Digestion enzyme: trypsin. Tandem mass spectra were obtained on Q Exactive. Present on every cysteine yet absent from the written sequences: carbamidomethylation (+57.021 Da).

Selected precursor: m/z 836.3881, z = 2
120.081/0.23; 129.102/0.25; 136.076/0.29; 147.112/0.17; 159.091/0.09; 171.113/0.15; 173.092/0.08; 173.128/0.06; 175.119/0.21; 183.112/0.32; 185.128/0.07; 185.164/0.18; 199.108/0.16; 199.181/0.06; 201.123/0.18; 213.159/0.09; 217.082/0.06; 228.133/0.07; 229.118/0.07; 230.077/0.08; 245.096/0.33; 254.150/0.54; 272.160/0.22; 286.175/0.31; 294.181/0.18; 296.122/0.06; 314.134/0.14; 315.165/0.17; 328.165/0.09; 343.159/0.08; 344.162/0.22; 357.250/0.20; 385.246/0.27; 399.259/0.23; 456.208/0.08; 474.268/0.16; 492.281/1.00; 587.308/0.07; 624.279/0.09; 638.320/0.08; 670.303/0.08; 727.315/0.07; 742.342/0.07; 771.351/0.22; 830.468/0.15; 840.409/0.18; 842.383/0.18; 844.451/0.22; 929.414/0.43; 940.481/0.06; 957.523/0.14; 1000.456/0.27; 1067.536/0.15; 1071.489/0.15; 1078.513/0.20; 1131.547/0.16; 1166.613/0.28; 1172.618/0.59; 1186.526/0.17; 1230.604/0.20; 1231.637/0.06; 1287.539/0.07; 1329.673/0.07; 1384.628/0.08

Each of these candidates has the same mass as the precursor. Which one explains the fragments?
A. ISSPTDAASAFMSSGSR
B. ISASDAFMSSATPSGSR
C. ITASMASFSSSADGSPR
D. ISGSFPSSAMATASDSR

A
Totals of matched b and y ions: 10 for A, 3 for B, 2 for C and 2 for D.

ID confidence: secure
Peak identities: 120.081 = imm(F), 173.128 = a2, 175.119 = y1, 183.112 = b2-H2O, 201.123 = b2, 296.122 = PTD-H2O internal, 314.134 = PTD internal, 456.208 = y9-H2O 2+, 624.279 = y6, 727.315 = y15-H2O 2+, 771.351 = y7, 842.383 = y8, 929.414 = y9, 1000.456 = y10, 1071.489 = y11, 1186.526 = y12, 1384.628 = y14